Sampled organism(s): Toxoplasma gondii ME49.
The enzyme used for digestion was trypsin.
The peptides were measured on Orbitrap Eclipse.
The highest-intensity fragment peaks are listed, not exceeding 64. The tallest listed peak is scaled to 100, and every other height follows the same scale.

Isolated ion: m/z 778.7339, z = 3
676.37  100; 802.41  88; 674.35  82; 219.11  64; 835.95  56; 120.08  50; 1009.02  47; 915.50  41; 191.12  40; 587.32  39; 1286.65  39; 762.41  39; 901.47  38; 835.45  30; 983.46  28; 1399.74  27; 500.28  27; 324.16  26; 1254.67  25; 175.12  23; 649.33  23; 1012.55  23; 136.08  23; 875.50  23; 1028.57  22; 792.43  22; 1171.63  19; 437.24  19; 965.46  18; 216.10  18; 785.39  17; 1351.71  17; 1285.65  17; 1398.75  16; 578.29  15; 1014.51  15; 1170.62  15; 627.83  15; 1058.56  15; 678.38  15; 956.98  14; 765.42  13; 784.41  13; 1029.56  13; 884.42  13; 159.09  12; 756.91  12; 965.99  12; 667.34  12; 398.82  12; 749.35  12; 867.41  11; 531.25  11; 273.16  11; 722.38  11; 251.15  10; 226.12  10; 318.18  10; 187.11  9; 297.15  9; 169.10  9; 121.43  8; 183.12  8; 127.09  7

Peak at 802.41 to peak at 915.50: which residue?
The residue matching the gap of 113.09 is leucine or isoleucine (L/I), residue mass 113.08.

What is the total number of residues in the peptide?
Peptide length = 21 residues.

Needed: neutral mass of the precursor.
2333.180 Da, calculated as (m/z − 1.00728) × 3.

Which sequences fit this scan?
VSGATWFYAPPELLQSSPVER
Probability correct: 0.99

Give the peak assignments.
- y1, 175.12
- y4, 500.28
- y5, 587.32
- y6, 674.35
- y7, 802.41
- y8, 915.50
- y9, 1028.57
- y11, 1254.67
- y11++, 627.83
- y12, 1351.71
- y12++, 676.37
- b2, 187.11
- b7, 749.35
- b9, 983.46
- y7-H2O, 784.41
- b2-H2O, 169.10
- b3-H2O, 226.12
- b4-H2O, 297.15
- b9-H2O, 965.46
- internal QS, 216.10
- internal PPE, 324.16
- internal PPEL, 437.24
- internal PPELLQ, 678.38
- imm F, 120.08
- imm Y, 136.08
- imm W, 159.09

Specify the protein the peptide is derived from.
Protein kinase (TGME49_231070, S8F667), residues 887 to 907.

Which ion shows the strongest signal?
The peak at m/z 676.37 is assigned to y12++, which represents the last 12 residues (PPELLQSSPVER), charge 2+.